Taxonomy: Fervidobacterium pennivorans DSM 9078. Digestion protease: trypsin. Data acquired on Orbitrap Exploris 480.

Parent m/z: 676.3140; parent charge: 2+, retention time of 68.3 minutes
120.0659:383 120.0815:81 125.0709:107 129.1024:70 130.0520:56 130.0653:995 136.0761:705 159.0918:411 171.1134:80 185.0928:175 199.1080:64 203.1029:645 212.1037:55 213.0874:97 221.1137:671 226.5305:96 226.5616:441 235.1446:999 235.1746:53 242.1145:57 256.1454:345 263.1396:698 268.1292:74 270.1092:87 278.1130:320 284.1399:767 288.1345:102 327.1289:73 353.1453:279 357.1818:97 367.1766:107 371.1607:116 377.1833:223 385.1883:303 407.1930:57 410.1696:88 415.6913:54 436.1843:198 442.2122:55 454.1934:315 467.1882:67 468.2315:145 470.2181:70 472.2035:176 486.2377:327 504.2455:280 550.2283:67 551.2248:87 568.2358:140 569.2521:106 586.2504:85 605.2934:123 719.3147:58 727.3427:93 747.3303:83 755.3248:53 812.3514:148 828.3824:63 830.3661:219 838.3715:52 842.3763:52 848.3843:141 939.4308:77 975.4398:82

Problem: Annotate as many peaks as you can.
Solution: 120.07 is y1 | 221.11 is y2 | 407.19 is y3 | 504.25 is y4 | 605.29 is y5 | 975.44 is y9 | 263.14 is b2 | 377.18 is b3 | 747.33 is b7 | 848.38 is b8 | 203.10 is y2-H2O | 486.24 is y4-H2O | 830.37 is b8-H2O | 235.14 is a2 | 171.11 is TP-CO internal | 185.09 is PD-CO internal | 199.11 is TP internal | 212.10 is NP internal | 213.09 is PD internal | 256.15 is PW-CO internal | 270.11 is PDG internal | 278.11 is YN internal | 284.14 is PW internal | 288.13 is WT internal | 327.13 is NPD internal | 367.18 is TPW-H2O internal | 385.19 is TPW internal | 472.20 is PDGTT internal | 136.08 is immonium Y | 159.09 is immonium W

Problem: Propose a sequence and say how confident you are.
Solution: VYNPDGTTPWTT, probability 99%

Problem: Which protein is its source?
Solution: Uncharacterized protein (Ferpe_1924, H9UEN0), residues 117 to 128.

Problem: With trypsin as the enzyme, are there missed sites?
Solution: No missed cleavages.